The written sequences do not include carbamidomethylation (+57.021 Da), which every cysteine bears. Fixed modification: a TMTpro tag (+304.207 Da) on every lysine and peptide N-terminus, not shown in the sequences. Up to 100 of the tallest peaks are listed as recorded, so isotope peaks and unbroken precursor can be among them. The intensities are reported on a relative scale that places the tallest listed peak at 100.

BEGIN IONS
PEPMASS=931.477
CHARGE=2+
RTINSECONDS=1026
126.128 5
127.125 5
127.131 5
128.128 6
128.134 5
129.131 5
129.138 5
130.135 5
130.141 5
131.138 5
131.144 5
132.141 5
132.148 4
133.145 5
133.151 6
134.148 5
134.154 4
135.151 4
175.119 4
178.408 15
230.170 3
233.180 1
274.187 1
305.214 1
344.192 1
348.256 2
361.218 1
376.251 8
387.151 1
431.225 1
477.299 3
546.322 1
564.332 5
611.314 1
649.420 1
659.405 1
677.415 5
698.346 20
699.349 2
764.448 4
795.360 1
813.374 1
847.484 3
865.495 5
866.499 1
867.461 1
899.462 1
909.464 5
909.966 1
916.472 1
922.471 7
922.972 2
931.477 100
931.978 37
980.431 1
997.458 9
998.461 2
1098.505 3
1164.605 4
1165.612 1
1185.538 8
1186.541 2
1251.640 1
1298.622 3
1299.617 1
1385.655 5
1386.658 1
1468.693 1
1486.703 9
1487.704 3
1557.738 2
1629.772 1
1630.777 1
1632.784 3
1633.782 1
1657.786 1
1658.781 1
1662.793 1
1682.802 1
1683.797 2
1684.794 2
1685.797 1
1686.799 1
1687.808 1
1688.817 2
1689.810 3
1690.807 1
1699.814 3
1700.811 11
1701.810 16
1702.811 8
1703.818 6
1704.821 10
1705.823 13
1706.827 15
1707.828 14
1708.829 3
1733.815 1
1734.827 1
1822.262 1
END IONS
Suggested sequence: ATSISTPSDSYSSVR, probability 0.99
Chemical formula: C72[13C]7H129N19[15N]2O30; Calculated monoisotopic mass: 1860.9390 Da; Intensity explained: 70%; Bonds covered: 12 of 14; Measured neutral mass: 1860.939 Da
Peak labels: 126.128 reporter, 127.125 reporter, 127.131 reporter, 128.128 reporter, 128.134 reporter, 129.131 reporter, 129.138 reporter, 130.135 reporter, 130.141 reporter, 131.138 reporter, 131.144 reporter, 132.141 reporter, 132.148 reporter, 133.145 reporter, 133.151 reporter, 134.148 reporter, 134.154 reporter, 135.151 reporter, 175.119 y1, 274.187 y2, 305.214 cleaved tag, 344.192 y3-NH3, 348.256 a1, 361.218 y3, 376.251 b1, 387.151 int(PSDS), 431.225 y4-NH3, 477.299 b2, 546.322 b3-H2O, 564.332 b3, 611.314 y5, 649.420 a4, 659.405 b4-H2O, 677.415 b4, 698.346 y6, 699.349 y6 isotope, 764.448 b5, 795.360 y7-H2O, 813.374 y7, 847.484 b6-H2O, 865.495 b6, 866.499 b6 isotope, 922.471 prec-H2O 2+, 922.972 prec-H2O 2+ isotope, 931.477 prec 2+, 931.978 prec 2+ isotope, 980.431 y9-NH3, 997.458 y9, 998.461 y9 isotope, 1098.505 y10, 1164.605 b9, 1165.612 b9 isotope, 1185.538 y11, 1186.541 y11 isotope, 1251.640 b10, 1298.622 y12, 1299.617 y12 isotope, 1385.655 y13, 1386.658 y13 isotope, 1468.693 y14-H2O, 1486.703 y14, 1487.704 y14 isotope

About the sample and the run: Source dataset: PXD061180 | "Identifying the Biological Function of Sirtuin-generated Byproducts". The sample analysed here came from Homo sapiens. Conditions of this sample: strain: HCT116; material: cell lysate; extract: soluble fraction after 48-58 °C heat gradient; multiplexed treatments: water control, O-acetyl-ADP-ribose, ADP-ribose, nicotinamide, NAD, AMP (1 mM each). Digestion: trypsin. Precursors were fragmented using HCD; instrument: Orbitrap Fusion Lumos.